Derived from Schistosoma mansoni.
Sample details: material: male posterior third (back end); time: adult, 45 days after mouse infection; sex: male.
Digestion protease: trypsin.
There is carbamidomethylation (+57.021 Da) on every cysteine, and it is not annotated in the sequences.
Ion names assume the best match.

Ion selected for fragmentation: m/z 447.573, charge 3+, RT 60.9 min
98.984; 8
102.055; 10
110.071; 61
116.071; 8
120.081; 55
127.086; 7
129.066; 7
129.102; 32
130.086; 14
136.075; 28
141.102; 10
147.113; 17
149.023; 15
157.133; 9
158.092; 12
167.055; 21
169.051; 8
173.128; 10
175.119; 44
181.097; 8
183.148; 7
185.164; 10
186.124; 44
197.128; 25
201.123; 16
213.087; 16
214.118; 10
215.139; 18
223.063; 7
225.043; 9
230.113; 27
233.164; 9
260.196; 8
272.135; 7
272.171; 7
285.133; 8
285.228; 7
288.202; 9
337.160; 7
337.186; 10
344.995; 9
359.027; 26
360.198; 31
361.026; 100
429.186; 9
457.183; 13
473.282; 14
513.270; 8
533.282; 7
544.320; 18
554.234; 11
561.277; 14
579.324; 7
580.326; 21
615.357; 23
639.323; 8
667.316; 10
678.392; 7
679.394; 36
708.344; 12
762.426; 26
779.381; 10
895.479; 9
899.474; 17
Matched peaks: 175.12 = y1 +R; 360.20 = y3 +AN; 473.28 = y4 +I; 544.32 = y5 +A; 615.36 = y6 +A; 762.43 = y7 +F; 158.09 = y1-NH3; 272.14 = y2-NH3; 561.28 = b5-H2O; 708.34 = b6-H2O; 779.38 = b7-H2O; 102.06 = a1; 215.14 = a2; 337.16 = int AQH; 110.07 = immonium H; 120.08 = immonium F
Peptide call: ELAQHFAAIANR, very high, 99%
Mods: none
Formula: C59H93N19O17
Calculated monoisotopic mass: 1339.6997 Da
Explained intensity: 33%
From protein: Late endosomal/lysosomal adaptor and MAPK and MTOR activator 4 (G4V5W4)
Taxon: Schistosoma mansoni
Observed mass: 1339.697 Da
Residues the ladder does not order: E1-H5, A10-N11